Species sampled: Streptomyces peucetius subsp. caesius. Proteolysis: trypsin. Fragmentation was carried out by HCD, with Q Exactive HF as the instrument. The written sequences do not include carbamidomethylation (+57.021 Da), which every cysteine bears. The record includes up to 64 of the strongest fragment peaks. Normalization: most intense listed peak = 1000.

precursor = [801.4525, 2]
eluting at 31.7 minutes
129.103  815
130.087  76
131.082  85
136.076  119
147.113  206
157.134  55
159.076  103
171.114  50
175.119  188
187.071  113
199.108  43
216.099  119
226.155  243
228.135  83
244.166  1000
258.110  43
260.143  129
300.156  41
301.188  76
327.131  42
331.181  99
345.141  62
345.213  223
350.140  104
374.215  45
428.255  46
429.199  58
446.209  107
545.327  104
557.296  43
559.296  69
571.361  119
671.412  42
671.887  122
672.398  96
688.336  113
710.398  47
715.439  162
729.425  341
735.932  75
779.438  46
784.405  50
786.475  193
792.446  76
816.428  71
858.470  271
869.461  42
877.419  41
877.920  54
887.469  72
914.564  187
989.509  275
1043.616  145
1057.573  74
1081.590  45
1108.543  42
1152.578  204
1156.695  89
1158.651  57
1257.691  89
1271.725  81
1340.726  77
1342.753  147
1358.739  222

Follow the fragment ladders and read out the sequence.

The 2+ precursor at m/z 801.4525 corresponds to a neutral mass of 1600.890 Da.

y series, C-terminal residue first, counted from water plus a proton (19.018):
y1 147.113: +128.095 = K
y2 244.166: +97.053 = P
y3 345.213: +101.047 = T
y5 545.327: +200.114 = possibly L/I + S, or T + V (order not shown)
y7 715.439: +170.112 = possibly A + V, or G + L/I (order not shown)
y8 786.475: +71.036 = A
y9 914.564: +128.089 = K
y10 1043.616: +129.052 = E
y11 1156.695: +113.079 = L/I
y12 1271.725: +115.030 = D
y13 1342.753: +71.028 = A
Step from the final y ion to the whole peptide (MH+): 259.14 = possibly K + M (order not shown)

Reading from the N-terminal end, the b series starts at a proton (1.007):
b2 260.143: +259.136 = possibly K + M (order not shown)
b3 331.181: +71.038 = A
b4 446.209: +115.028 = D
b5 559.296: +113.087 = L/I
b6 688.336: +129.040 = E
b7 816.428: +128.092 = K
b8 887.469: +71.041 = A
b10 1057.573: +170.104 = possibly A + V, or G + L/I (order not shown)
b12 1257.691: +200.118 = possibly L/I + S, or T + V (order not shown)
b13 1358.739: +101.048 = T
Mass difference, last b ion to MH+ minus H2O: 225.15 = possibly K + P (order not shown)

Combined: <259.136>ADLEKA<170.104><200.118>TPK. These steps give only the mass of each gap. Leu and Ile weigh the same, so both are written L.

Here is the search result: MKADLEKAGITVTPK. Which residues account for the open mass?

MK accounts for the 259.136 gap (calc. 259.135).
GI accounts for the 170.104 gap (calc. 170.106).
TV accounts for the 200.118 gap (calc. 200.116).
Whole peptide: calculated 1600.886 Da, measured 1600.890.

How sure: firm
Fragment matches: 147.113: y1, 244.166: y2, 345.213: y3, 545.327: y5, 715.439: y7, 786.475: y8, 914.564: y9, 1043.616: y10, 1156.695: y11, 1271.725: y12, 1342.753: y13, 671.887: y13 2+, 735.932: y14 2+, 260.143: b2, 331.181: b3, 446.209: b4, 559.296: b5, 688.336: b6, 816.428: b7, 887.469: b8, 1057.573: b10, 1257.691: b12, 1358.739: b13, 129.103: y1-H2O, 130.087: y1-NH3, 226.155: y2-H2O, 869.461: b8-H2O, 1340.726: b13-H2O, 792.446: precursor-H2O 2+, 159.076: internal-AD-CO, 171.114: internal-GI, 187.071: internal-AD, 199.108: internal-TP, 300.156: internal-ADL, 429.199: internal-ADLE